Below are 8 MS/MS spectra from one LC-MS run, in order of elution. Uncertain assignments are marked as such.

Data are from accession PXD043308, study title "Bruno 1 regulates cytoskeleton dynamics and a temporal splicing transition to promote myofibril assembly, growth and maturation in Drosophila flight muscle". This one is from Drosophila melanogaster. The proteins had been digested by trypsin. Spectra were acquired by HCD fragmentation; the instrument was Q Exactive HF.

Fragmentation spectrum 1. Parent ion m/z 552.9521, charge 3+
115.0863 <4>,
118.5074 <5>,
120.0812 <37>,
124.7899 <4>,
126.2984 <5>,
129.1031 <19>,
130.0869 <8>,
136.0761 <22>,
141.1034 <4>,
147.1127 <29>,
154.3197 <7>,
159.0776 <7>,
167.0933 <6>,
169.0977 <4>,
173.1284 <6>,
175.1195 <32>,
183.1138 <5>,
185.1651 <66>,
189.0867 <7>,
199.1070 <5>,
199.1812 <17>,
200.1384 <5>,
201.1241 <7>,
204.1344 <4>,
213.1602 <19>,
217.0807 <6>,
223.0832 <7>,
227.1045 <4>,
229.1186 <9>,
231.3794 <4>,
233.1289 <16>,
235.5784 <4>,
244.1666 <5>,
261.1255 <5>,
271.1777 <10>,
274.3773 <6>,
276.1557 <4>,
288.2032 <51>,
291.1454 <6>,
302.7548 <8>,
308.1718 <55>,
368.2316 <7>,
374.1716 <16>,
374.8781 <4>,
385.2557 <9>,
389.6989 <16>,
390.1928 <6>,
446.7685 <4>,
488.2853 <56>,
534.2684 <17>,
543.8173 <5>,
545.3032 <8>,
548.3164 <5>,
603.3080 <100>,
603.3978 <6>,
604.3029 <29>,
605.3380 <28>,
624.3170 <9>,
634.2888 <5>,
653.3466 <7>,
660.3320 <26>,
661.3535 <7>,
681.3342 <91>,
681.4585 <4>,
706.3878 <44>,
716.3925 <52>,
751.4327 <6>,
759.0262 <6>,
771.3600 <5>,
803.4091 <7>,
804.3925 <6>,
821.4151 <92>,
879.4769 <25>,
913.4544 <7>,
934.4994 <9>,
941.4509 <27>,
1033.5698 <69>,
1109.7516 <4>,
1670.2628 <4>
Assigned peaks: y1 +R at 175.1195 | y2 +I at 288.2032 | y4 +AE at 488.2853 | y5 +D at 603.3080 | y6 +I at 716.3925 | b2 +IH(cam) at 308.1718 | b4 +PE at 534.2684 | b5 +F at 681.3342 | b6++ +P at 389.6989 | b7 +Y at 941.4509 | y2-NH3 at 271.1777 | a7 at 913.4544 | int. PE-CO at 199.1070 | int. ID-CO at 201.1241 | int. PE at 227.1045 | int. ID at 229.1186 | int. PY-CO at 233.1289 | int. PY at 261.1255 | int. PEF at 374.1716 | int. PEFPY at 634.2888 | imm F at 120.0812 | imm Y at 136.0761
Peptide candidates:
* IH(cam)PEFPYIDAEIR, tentative
* (cam)-IHPEFPYIDAEIR, doubtful

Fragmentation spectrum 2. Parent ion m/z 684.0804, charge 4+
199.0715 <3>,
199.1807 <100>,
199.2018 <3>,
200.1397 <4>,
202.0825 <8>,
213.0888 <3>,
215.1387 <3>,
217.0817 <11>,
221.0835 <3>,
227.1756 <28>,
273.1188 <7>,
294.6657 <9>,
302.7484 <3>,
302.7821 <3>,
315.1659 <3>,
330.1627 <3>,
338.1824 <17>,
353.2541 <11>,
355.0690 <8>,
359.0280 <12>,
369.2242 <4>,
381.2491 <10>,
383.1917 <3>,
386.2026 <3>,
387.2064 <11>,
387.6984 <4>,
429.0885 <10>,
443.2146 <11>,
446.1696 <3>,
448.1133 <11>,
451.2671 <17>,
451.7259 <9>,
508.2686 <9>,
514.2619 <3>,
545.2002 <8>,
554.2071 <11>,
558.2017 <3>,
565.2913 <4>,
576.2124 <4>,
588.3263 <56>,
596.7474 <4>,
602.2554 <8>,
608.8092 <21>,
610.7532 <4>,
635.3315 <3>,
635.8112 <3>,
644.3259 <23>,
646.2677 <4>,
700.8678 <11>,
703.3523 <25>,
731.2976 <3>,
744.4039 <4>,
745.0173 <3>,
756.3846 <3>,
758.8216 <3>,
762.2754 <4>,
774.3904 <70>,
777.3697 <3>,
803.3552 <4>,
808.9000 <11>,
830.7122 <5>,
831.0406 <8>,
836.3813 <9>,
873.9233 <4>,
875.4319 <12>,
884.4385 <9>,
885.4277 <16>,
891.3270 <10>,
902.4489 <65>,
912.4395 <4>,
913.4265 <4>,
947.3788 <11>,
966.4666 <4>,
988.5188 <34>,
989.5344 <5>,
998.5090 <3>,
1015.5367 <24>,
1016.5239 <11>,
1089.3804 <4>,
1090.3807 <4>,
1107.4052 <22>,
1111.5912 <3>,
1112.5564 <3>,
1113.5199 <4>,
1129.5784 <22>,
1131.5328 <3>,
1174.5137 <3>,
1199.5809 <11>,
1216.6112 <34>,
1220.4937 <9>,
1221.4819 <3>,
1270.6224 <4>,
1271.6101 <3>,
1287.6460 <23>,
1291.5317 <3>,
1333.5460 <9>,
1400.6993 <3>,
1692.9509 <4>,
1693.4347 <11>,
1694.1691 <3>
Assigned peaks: y2 +YR at 338.1824 | y3 +L at 451.2671 | y4 +H at 588.3263 | y4++ at 294.6657 | y5 +D at 703.3523 | y6 +A at 774.3904 | y6++ at 387.6984 | y7 +Q at 902.4489 | y7++ at 451.7259 | y8 +L at 1015.5367 | y8++ at 508.2686 | y9 +N at 1129.5784 | y9++ at 565.2913 | y10 +S at 1216.6112 | y10++ at 608.8092 | y11 +A at 1287.6460 | y11++ at 644.3259 | y12++ +I at 700.8678 | y14++ +SE at 808.9000 | y16++ +WE at 966.4666 | y21+++ at 836.3813 | b2 +LL at 227.1756 | b3 +C(cam) at 387.2064 | y6-H2O at 756.3846 | y7-H2O at 884.4385 | y7-NH3 at 885.4277 | y7-NH3++ at 443.2146 | y8-NH3 at 998.5090 | y9-NH3 at 1112.5564 | y10-NH3 at 1199.5809 | y11-NH3 at 1270.6224 | y11-NH3++ at 635.8112 | a2 at 199.1807 | int. ES-H2O at 199.0715 | int. SN at 202.0825 | int. ES at 217.0817 | int. ASN at 273.1188 | int. SNL at 315.1659 | int. IASN at 386.2026 | int. LC(cam)N(deam)G at 446.1696 | int. C(cam)N(deam)GD at 448.1133
Peptide candidates:
* LLC(cam)N(deam)GDKWESEIASNLQADHLYR, leaning
* LLC(cam)NGDKWESEIASNLQADHLYR selected as M+1, doubtful

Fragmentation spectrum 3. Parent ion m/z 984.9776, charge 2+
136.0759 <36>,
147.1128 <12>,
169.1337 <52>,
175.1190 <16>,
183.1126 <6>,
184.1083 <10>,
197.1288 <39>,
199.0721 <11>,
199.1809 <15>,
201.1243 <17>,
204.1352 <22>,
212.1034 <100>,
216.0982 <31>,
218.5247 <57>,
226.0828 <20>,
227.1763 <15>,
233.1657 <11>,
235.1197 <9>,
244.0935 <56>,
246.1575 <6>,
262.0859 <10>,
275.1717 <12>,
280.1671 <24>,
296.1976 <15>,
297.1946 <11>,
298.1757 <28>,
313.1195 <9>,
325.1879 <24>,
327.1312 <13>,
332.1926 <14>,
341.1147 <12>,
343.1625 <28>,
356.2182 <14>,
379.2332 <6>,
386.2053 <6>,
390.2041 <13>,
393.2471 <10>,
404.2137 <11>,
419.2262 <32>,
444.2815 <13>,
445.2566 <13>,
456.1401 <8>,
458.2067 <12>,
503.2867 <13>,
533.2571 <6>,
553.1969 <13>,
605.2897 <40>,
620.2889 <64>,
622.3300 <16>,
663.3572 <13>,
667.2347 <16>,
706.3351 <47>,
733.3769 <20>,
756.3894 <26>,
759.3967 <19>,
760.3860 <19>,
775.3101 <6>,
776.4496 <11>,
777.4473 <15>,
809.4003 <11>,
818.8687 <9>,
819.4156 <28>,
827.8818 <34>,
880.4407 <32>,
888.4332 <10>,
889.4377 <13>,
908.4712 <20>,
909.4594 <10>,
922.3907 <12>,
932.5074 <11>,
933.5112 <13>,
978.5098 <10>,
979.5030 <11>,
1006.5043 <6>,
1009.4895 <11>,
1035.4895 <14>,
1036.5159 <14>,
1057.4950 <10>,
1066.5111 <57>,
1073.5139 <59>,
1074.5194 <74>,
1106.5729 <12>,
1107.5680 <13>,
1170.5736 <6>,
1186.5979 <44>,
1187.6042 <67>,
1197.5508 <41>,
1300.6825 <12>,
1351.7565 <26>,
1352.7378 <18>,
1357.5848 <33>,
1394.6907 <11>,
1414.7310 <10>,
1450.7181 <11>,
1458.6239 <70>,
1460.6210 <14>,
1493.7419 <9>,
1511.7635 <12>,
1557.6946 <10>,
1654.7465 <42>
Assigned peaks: y1 +K at 147.1128 | y3 +QE at 404.2137 | y4 +E at 533.2571 | y5 +S at 620.2889 | y6 +I at 733.3769 | y7 +F at 880.4407 | y8 +E at 1009.4895 | y9 +G at 1066.5111 | y10 +M at 1197.5508 | y11 +C(cam) at 1357.5848 | y12 +T at 1458.6239 | y13 +V at 1557.6946 | y14 +P at 1654.7465 | y14++ at 827.8818 | b2 +LS at 201.1243 | y3-H2O at 386.2053 | y14-H2O++ at 818.8687 | b2-H2O at 183.1126 | b3-H2O at 296.1976 | b4-H2O at 393.2471 | int. SLP-H2O at 280.1671 | int. SLP at 298.1757 | int. EFI at 390.2041 | int. PVTC(cam) at 458.2067
Peptide candidates:
* LSLPVTC(cam)MGEFISEQEK selected as M+1, confident
Intensity explained: 27% | Bond coverage: 14 of 16 | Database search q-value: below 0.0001 | Protein's organism: Drosophila melanogaster | Order taken from the database: L1-S2, Q15-E16

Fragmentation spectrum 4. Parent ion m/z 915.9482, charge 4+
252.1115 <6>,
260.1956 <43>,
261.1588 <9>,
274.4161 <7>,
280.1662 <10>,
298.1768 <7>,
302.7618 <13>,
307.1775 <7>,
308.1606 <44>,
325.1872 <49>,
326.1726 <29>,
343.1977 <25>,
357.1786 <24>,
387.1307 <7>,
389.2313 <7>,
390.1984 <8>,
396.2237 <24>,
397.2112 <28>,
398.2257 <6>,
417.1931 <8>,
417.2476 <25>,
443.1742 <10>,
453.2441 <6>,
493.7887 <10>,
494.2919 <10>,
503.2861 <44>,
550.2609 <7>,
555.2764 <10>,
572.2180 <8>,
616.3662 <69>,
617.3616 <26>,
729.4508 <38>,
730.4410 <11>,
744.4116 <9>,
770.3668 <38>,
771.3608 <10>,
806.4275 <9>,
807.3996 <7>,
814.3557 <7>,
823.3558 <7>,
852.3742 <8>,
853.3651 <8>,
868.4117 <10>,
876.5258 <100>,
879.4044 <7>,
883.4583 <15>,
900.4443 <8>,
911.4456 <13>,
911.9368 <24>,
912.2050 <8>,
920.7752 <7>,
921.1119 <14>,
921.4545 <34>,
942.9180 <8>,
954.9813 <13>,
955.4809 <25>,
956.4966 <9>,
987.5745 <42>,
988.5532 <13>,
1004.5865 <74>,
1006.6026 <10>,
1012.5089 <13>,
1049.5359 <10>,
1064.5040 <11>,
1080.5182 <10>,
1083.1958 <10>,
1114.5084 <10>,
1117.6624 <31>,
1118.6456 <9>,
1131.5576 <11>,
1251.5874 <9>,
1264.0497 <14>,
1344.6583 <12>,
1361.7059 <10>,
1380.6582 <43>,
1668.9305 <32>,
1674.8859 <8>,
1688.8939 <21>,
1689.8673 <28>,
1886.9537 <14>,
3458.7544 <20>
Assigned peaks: y2 +IK at 260.1956 | y4 +NE at 503.2861 | y5 +L at 616.3662 | y6 +I at 729.4508 | y7 +F at 876.5258 | y8 +Q at 1004.5865 | y9 +I at 1117.6624 | y11 +DE at 1361.7059 | y13++ +TE(na) at 807.3996 | y16++ +PTP at 954.9813 | y18++ +HN at 1080.5182 | y23++ at 1380.6582 | y23+++ at 920.7752 | y28+++ at 1083.1958 | b3 +QTI at 343.1977 | y8-H2O++ at 493.7887 | b3-H2O at 325.1872 | b3-NH3 at 326.1726 | b4-H2O at 396.2237 | b4-NH3 at 397.2112 | b5-H2O at 453.2441 | b6-NH3 at 555.2764 | b8-H2O at 770.3668 | b8-NH3 at 771.3608 | b9-H2O at 883.4583 | b16-NH3++ at 868.4117 | b23-NH3++ at 1264.0497 | prec-H2O++++ at 911.4456 | int. HN at 252.1115 | int. FI at 261.1588 | int. LNE at 357.1786 | int. PC(cam)E at 387.1307 | y8-H2O++ isotope at 494.2919 | y23+++ isotope at 921.1119 | y23+++ 2nd isotope at 921.4545 | y16++ isotope at 955.4809
Peptide candidates:
* QTIAGTTDLPC(cam)EITHNPTPTEDEIQFILNEIK with a sodium ion in place of a proton (+21.982 Da) (unlocalised), tentative

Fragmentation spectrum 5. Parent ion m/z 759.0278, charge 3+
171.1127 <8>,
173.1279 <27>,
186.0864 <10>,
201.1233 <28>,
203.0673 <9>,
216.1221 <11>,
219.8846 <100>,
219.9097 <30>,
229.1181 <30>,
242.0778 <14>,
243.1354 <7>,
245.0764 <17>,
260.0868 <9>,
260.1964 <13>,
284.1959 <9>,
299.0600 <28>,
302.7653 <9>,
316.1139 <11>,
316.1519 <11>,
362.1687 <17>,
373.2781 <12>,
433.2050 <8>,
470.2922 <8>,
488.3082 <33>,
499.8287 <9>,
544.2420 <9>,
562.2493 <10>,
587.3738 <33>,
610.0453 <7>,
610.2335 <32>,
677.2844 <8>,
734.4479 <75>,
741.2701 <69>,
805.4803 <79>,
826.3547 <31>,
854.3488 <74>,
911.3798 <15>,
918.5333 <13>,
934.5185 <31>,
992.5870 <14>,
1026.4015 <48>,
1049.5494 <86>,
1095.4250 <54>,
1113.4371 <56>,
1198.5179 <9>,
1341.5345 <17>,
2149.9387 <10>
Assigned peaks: nothing assigned
Peptide candidates: no peptide assigned

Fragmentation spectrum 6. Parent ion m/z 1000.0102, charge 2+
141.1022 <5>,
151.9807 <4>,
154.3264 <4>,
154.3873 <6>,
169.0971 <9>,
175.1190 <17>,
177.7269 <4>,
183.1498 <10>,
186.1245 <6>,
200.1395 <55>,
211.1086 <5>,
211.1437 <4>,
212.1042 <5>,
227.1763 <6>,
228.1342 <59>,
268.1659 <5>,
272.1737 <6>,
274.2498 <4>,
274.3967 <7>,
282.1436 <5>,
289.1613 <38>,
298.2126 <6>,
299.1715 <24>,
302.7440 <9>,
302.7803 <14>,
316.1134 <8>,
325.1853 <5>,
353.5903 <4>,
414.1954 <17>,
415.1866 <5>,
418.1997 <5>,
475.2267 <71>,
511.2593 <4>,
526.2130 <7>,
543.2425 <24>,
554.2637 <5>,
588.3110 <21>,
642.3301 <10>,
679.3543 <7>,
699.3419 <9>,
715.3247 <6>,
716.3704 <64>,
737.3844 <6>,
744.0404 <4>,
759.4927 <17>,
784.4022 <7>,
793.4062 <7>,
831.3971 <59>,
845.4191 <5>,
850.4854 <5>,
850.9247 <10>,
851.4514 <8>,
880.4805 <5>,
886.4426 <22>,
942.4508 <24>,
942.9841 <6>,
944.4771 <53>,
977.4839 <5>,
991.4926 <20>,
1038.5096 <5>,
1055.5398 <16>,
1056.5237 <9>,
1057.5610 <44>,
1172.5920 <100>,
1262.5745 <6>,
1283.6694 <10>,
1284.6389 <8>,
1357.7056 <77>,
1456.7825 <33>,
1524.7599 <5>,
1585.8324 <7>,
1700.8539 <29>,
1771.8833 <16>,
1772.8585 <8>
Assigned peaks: y1 +R at 175.1190 | y3 +GG at 289.1613 | y4 +E at 418.1997 | y5 +G at 475.2267 | y6 +I at 588.3110 | y7 +Q at 716.3704 | y8 +D at 831.3971 | y9 +L at 944.4771 | y10 +L at 1057.5610 | y11 +D at 1172.5920 | y12 +K(cam) at 1357.7056 | y12++ at 679.3543 | y13 +V at 1456.7825 | y14 +E at 1585.8324 | y14++ at 793.4062 | y15 +D at 1700.8539 | y15++ at 850.9247 | y16 +A at 1771.8833 | y16++ at 886.4426 | y17++ +L at 942.9841 | b2 +NL at 228.1342 | b3 +A at 299.1715 | b4 +D at 414.1954 | b5 +E at 543.2425 | b8 +VK(cam)D at 942.4508 | b9 +L at 1055.5398 | b11 +LD at 1283.6694 | b11++ at 642.3301 | y7-NH3 at 699.3419 | y14-H2O++ at 784.4022 | b2-NH3 at 211.1086 | b3-NH3 at 282.1436 | b5-NH3 at 526.2130 | b9-NH3 at 1038.5096 | a2 at 200.1395 | prec-NH3++ at 991.4926 | int. LL at 227.1763 | int. ADE at 316.1134
Peptide candidates:
* NLADEVK(cam)DLLDQIGEGGR, fairly confident
Intensity explained: 81% | Bond coverage: 16 of 17 | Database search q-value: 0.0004 | Order taken from the database: none

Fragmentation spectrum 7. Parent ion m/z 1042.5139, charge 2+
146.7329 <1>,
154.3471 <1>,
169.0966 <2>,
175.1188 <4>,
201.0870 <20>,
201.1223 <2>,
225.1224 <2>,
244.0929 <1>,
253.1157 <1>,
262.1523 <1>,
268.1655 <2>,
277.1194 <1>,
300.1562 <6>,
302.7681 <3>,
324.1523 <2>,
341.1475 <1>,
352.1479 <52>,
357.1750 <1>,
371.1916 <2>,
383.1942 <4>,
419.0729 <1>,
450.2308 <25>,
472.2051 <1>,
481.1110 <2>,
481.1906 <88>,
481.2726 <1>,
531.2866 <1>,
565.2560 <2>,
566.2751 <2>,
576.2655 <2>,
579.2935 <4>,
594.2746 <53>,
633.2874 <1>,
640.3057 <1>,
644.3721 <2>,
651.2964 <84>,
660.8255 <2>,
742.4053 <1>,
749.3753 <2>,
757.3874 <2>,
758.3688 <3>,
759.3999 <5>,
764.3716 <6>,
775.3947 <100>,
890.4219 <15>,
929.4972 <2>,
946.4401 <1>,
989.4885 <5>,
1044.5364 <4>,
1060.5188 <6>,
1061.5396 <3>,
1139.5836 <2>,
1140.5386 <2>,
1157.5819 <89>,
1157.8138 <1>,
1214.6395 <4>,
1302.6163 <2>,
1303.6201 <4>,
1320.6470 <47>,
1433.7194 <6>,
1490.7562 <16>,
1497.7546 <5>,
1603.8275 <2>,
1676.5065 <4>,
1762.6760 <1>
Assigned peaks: nothing assigned
Peptide candidates: no confident match

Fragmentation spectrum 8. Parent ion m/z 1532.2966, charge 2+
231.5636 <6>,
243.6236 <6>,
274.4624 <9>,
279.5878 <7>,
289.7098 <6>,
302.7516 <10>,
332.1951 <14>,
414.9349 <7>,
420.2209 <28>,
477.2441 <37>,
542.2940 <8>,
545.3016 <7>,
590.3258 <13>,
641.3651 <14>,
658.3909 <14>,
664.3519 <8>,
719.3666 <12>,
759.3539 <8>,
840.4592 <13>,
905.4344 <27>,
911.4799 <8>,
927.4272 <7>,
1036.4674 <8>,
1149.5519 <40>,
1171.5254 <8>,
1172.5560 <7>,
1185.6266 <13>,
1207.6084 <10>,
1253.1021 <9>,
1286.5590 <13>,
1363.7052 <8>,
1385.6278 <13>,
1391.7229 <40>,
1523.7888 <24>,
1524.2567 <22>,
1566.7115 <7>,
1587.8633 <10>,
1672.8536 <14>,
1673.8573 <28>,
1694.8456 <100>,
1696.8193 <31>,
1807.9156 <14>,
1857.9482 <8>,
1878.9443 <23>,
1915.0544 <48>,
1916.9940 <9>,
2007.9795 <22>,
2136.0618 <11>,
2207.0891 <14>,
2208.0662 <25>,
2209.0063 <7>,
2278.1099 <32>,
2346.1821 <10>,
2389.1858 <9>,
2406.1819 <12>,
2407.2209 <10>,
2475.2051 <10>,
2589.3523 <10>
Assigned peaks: y3 +WSK at 420.2209 | y4 +G at 477.2441 | y5 +L at 590.3258 | y6 +E at 719.3666 | y8 +GE at 905.4344 | y9 +M at 1036.4674 | y10 +I at 1149.5519 | y11 +D(na) at 1286.5590 | y12 +V at 1385.6278 | y15 +PVI at 1694.8456 | y16 +L at 1807.9156 | y17 +A at 1878.9443 | y18 +E at 2007.9795 | y19 +Q at 2136.0618 | y20 +A at 2207.0891 | y21 +A at 2278.1099 | y22 +Q at 2406.1819 | b3 +LAF at 332.1951 | b6 +LNV at 658.3909 | b11 at 1185.6266 | y22-NH3 at 2389.1858 | b5-NH3 at 542.2940 | b6-NH3 at 641.3651 | b8-NH3 at 840.4592 | b9-NH3 at 911.4799 | prec-NH3++ at 1523.7888
Peptide candidates:
* LAFLNVQAAQEALPVIVDIMGEELGWSK and a sodium ion in place of a proton (+21.982 Da), position not fixed by the fragments, fairly confident
Protein's organism: Drosophila melanogaster